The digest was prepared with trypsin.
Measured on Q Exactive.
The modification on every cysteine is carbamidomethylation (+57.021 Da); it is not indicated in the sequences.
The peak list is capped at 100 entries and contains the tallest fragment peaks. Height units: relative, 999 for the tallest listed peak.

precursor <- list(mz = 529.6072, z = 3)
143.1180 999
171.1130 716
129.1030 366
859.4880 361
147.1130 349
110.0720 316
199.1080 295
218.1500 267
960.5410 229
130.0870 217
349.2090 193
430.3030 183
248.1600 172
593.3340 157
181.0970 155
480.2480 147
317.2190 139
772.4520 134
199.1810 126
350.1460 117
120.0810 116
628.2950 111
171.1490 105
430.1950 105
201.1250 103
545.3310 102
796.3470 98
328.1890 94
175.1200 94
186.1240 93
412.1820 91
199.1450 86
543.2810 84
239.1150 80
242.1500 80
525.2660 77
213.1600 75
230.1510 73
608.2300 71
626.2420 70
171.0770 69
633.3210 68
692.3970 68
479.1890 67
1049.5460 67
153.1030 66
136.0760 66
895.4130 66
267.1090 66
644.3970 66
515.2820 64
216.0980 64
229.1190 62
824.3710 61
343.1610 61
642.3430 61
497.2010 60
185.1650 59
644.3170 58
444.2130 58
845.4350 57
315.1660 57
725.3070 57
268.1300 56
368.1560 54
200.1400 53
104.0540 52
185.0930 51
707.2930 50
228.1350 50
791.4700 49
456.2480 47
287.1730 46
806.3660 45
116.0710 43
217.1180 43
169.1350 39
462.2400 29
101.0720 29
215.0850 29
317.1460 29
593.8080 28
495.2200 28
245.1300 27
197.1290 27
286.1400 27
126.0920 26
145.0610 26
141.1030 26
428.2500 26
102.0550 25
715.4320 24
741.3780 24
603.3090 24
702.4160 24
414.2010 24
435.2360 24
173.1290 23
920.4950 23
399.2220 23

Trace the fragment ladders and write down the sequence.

Given a precursor m/z of 529.6072 and a charge of 3+, the neutral mass equals 1585.800 Da.

y series from the C-terminal end, starting value H2O + H+ (19.018):
y1 147.1130: +128.0952 = K
y2 248.1600: +101.0470 = T
y3 349.2090: +101.0490 = T
y4 480.2480: +131.0390 = M
y5 593.3340: +113.0860 = L/I
y6 692.3970: +99.0630 = V
y7 791.4700: +99.0730 = V
y8 920.4950: +129.0250 = E
y9 1049.5460: +129.0510 = E
Going from the last y ion to the whole peptide (MH+): 537.26 = a gap of unknown composition

From a start of one proton (1.007), the b ions read from the N-terminal end:
b2 171.1130: +170.1057 = maybe A + V, or G + L/I; order not shown
b(n) 796.3470: +625.2340 = a gap of unknown composition
b(n) 895.4130: +99.0660 = V

Between the cleavages of b 171.1130 and y 1049.5460, by the precursor mass: 367.16 = a gap of unknown composition

Putting the steps together: [170.1057][367.16]EEVVLMTTK. This is not a full sequence. Any L could be I.

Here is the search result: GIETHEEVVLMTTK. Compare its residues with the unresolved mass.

170.1057 Da is GI, whose residues add up to 170.106.
367.16 Da is ETH, whose residues add up to 367.149.
Its calculated mass is 1585.802 Da, and the precursor gives 1585.800.

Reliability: 0.99
Ion assignments: [(102.0550, "immonium E"), (104.0540, "immonium M"), (110.0720, "immonium H"), (116.0710, "y2-NH3++"), (129.1030, "y1-H2O"), (130.0870, "y1-NH3"), (143.1180, "a2"), (147.1130, "y1"), (153.1030, "b2-H2O"), (171.1130, "b2"), (230.1510, "y2-H2O"), (248.1600, "y2"), (328.1890, "internal-EVV"), (349.2090, "y3"), (350.1460, "internal-ETH-H2O"), (368.1560, "internal-ETH"), (462.2400, "y4-H2O"), (480.2480, "y4"), (495.2200, "internal-HEEV"), (497.2010, "internal-ETHE"), (593.3340, "y5"), (593.8080, "y10++"), (692.3970, "y6"), (791.4700, "y7"), (796.3470, "b7"), (895.4130, "b8"), (920.4950, "y8"), (1049.5460, "y9")]